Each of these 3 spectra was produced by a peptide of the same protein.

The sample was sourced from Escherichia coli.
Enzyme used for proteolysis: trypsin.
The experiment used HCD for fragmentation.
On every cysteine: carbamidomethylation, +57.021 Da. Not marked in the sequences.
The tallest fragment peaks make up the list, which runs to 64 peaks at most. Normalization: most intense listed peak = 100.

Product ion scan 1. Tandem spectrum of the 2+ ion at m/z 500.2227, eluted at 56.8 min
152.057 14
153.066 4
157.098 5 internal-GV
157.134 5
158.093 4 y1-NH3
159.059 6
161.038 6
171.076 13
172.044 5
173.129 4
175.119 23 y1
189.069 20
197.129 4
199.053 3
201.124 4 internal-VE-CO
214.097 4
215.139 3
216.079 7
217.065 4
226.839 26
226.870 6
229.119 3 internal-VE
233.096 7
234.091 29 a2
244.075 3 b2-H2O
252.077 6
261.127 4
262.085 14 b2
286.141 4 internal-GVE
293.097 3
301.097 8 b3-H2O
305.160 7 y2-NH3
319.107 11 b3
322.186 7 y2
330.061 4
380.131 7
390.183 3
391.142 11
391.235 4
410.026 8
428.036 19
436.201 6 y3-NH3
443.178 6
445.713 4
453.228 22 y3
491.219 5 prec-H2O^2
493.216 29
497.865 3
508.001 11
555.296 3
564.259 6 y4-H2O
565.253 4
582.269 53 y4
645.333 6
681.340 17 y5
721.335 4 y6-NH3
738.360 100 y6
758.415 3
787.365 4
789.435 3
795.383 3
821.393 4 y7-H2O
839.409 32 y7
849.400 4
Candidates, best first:
  CTGVEMFR: 99%

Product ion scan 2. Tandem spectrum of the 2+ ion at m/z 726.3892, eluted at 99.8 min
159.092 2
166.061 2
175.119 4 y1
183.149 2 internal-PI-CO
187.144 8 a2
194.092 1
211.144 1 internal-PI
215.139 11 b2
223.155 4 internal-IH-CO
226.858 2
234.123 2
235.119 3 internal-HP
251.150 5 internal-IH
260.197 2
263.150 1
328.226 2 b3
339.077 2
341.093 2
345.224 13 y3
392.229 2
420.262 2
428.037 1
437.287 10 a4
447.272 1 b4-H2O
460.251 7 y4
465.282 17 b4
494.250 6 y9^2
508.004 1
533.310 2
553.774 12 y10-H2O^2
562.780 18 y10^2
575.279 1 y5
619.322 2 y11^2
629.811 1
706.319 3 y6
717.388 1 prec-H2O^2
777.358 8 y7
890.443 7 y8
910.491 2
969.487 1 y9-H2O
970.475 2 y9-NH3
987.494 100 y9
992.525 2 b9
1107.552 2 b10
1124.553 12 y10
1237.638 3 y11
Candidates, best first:
  TLIHPIAMDDGLR: 99%

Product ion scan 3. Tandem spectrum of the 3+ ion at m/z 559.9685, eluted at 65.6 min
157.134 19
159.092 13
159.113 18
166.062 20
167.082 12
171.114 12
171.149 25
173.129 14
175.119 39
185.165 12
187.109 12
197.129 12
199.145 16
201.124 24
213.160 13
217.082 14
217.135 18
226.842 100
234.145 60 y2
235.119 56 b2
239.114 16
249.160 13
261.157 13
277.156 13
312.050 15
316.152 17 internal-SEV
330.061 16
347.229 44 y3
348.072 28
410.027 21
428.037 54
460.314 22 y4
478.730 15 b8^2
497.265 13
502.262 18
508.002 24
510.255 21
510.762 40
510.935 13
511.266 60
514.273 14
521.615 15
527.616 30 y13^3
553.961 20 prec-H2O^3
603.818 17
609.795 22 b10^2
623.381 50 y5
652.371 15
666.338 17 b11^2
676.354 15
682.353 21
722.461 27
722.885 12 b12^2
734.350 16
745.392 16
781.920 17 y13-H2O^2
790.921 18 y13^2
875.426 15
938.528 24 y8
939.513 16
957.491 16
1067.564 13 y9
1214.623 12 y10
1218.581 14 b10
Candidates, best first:
  PHTKFESEVYILSK: 99%

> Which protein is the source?
Elongation factor Tu (tufA, P0A6N3).

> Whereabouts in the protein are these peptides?
CTGVEMFR (256-263), PHTKFESEVYILSK (301-314), TLIHPIAMDDGLR (362-374).

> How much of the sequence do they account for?
covered=35; length=394 residues; coverage=9%